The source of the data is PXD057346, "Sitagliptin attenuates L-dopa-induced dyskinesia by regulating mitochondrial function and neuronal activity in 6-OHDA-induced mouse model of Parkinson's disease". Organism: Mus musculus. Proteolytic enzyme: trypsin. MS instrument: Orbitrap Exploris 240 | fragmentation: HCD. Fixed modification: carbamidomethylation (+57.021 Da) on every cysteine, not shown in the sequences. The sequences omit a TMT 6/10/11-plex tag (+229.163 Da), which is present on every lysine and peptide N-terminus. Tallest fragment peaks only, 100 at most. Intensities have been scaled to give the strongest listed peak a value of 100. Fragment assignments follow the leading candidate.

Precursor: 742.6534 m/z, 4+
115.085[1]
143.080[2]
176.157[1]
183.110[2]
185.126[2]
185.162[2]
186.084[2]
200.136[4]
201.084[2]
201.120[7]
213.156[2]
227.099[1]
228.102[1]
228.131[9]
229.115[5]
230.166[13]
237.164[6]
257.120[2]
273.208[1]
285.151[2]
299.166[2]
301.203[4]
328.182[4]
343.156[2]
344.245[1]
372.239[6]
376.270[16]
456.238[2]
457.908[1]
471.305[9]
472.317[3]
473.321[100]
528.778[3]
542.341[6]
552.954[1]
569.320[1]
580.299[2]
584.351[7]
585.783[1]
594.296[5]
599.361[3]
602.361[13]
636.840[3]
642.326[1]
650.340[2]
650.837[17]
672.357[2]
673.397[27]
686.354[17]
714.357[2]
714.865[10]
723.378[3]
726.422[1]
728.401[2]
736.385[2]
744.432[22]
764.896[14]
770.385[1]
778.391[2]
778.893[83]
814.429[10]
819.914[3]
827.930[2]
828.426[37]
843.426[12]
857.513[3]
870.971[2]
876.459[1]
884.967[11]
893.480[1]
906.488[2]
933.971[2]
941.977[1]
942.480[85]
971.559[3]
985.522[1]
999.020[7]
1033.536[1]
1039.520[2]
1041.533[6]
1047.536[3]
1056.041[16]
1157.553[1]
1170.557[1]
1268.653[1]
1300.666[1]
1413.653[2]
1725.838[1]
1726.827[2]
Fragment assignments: y1 +K at 376.270, y2 +P at 473.321, y2²⁺ at 237.164, y3 +E at 602.361, y4 +A at 673.397, y5 +A at 744.432, y6 +L at 857.513, y7 +N at 971.559, b1 +A at 301.203, b2 +A at 372.239, b3 +V at 471.305, b4 +A at 542.341, b5 +G at 599.361, b6 +E at 728.401, b7 +D at 843.426, b9²⁺ +GR at 528.778, b10²⁺ +M at 594.296, b11 +I at 1300.666, b11²⁺ at 650.837, b12²⁺ +A at 686.354, b13²⁺ +G at 714.865, b14²⁺ +Q at 778.893, b15²⁺ +V at 828.426, b16²⁺ +L at 884.967, b17²⁺ +D at 942.480, b18²⁺ +I at 999.020, b19²⁺ +N at 1056.041, y3-H2O at 584.351, y5-H2O at 726.422, b9-NH3 at 1039.520, b10-NH3 at 1170.557, b10-NH3²⁺ at 585.783, b11-NH3²⁺ at 642.326, b14-NH3²⁺ at 770.385, b15-NH3²⁺ at 819.914, b16-NH3²⁺ at 876.459, b17-NH3²⁺ at 933.971, b19-NH3²⁺ at 1047.536, a1 at 273.208, a2 at 344.245, int(AA-CO) at 115.085, int(AA) at 143.080, int(IA) at 185.126, int(VL-CO) at 185.162, int(GQ) at 186.084, int(QV-CO) at 200.136, int(AE) at 201.084, int(LD-CO) at 201.120, int(VL) at 213.156, int(EP) at 227.099, int(QV) at 228.131, int(LD) at 229.115, int(AGQ) at 257.120, int(GQV) at 285.151, int(NLA) at 299.166, int(VLD) at 328.182, int(DIN) at 343.156, int(QVLD) at 456.238, cleaved tag at 230.166
Assignment: AAVAGEDGRMIAGQVLDINLAAEPK - confident
Theoretical neutral mass: 2966.6265 Da
Share of listed intensity explained: 89%
Cleavages seen: 23 of 24
Species: Mus musculus
Residues whose order the peaks leave open: G8-R9